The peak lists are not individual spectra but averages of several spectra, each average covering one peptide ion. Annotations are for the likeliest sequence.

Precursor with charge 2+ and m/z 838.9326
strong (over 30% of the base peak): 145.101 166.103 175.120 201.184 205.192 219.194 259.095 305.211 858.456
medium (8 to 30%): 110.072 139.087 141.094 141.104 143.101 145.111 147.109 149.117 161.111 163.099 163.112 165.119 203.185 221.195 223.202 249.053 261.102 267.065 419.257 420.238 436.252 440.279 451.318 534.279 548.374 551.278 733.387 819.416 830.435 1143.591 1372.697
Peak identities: 175.120 is y1, 858.456 is y7, 419.257 is b1, 534.279 is b2, 819.416 is b5, 1143.591 is b8, 830.435 is precursor-NH3++, 305.211 is intact tag
Assignment: (itraq8)-NN(deam)GIDPQVMVER
Probability: 85%
Not ruled out: (itraq8)-N(deam)NGIDPQVMVER (prob. 5%)
Mods: an iTRAQ 8-plex tag on the N-terminus and deamidation on N2
Elemental formula: C63[13C]7H117N20[15N]O24S
Matched intensity: 21%

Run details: Organism: Escherichia coli. Fragmentation: HCD.